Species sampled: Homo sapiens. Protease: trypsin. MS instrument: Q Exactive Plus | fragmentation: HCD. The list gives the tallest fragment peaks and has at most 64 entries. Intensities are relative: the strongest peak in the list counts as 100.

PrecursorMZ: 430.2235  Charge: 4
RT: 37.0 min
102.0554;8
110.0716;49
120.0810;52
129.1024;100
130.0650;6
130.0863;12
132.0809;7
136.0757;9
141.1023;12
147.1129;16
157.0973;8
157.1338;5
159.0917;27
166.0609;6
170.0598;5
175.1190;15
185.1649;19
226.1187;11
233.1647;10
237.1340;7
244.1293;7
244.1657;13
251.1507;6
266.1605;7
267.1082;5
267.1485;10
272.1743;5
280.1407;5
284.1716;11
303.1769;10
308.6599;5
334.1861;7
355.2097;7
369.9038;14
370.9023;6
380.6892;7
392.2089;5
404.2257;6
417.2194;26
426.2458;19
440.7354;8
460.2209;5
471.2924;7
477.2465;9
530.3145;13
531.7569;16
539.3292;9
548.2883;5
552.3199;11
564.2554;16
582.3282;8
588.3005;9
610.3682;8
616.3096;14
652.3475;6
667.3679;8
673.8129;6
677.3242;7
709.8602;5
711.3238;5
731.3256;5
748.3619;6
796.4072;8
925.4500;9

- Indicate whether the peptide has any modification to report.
  No.

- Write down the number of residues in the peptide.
  14 residues long.

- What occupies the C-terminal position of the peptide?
  Arginine, R.

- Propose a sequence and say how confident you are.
  1) IWDKLHEEHINAGR (99%)

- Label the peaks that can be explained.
  * 175.1190 = y1
* 303.1769 = y3
* 417.2194 = y4
* 667.3679 = y6
* 334.1861 = y6++
* 796.4072 = y7
* 925.4500 = y8
* 531.7569 = y9++
* 588.3005 = y10++
* 652.3475 = y11++
* 709.8602 = y12++
* 272.1743 = a2
* 102.0554 = Imm-E
* 110.0716 = Imm-H
* 159.0917 = Imm-W
Likely co-fragmented peptide: KSNFAEALAAHK, 3+, precursor 429.57. Ions: y1 147.1129, y2 284.1716, y3 355.2097, y4 426.2458, b4 477.2465, y5 539.3292, y6 610.3682, b6 677.3242, b7 748.3619